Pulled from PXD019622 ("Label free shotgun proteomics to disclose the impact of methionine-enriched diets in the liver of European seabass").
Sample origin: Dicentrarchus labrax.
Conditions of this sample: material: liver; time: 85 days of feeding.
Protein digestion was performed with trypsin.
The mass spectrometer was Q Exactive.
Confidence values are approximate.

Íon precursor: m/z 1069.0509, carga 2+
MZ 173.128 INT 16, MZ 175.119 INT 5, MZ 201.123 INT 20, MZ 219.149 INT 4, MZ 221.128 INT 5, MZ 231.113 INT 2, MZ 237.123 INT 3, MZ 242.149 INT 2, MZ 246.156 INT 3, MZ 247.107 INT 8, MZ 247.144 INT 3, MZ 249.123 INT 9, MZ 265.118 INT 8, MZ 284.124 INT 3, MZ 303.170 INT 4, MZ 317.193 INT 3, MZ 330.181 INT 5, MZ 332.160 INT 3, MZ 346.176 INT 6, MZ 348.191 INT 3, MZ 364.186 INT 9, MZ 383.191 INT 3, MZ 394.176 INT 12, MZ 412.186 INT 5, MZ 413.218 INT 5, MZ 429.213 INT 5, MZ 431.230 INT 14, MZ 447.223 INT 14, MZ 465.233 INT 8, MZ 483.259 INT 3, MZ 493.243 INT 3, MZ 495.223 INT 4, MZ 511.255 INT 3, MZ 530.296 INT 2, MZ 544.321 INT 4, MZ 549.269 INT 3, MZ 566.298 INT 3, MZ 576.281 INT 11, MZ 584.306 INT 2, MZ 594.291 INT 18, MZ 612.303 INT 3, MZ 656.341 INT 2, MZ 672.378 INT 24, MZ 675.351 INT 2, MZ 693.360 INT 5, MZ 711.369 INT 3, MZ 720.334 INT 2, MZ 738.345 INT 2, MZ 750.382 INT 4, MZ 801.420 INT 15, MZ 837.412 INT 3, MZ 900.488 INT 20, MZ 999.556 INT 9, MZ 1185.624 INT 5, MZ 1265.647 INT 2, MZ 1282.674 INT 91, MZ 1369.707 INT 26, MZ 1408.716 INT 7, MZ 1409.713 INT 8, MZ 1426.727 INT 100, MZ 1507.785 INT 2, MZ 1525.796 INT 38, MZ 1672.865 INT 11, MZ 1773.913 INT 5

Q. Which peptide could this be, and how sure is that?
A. TVYTFVGSPDAVVEGALNAAR - 99%

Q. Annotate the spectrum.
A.
175.12 y1
246.16 y2
317.19 y3
544.32 y5
672.38 y7
801.42 y8
900.49 y9
999.56 y10
1185.62 y12
1282.67 y13
1369.71 y14
1426.73 y15
1525.80 y16
1672.87 y17
1773.91 y18
201.12 b2
364.19 b3
465.23 b4
612.30 b5
711.37 b6
584.31 y12-H2O++
1265.65 y13-NH3
1408.72 y15-H2O
1409.71 y15-NH3
1507.79 y16-H2O
346.18 b3-H2O
447.22 b4-H2O
594.29 b5-H2O
693.36 b6-H2O
750.38 b7-H2O
837.41 b8-H2O
173.13 a2
219.15 internal FV-CO
221.13 internal TF-CO
231.11 internal TF-H2O
237.12 internal YT-CO
242.15 internal GAL
247.11 internal YT-H2O
247.14 internal FV
249.12 internal TF
265.12 internal YT
284.12 internal PDA
330.18 internal TFV-H2O
348.19 internal TFV
383.19 internal PDAV
394.18 internal YTF-H2O
412.19 internal YTF
511.26 internal VYTF

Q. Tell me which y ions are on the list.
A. y1, y2, y3, y5, y7, y8, y9, y10, y12, y13, y14, y15, y16, y17 and y18.

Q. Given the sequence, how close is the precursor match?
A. The calculated m/z equals 1069.0498; accordingly, the error equals +1.0 ppm.

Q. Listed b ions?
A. b2, b3, b4, b5 and b6.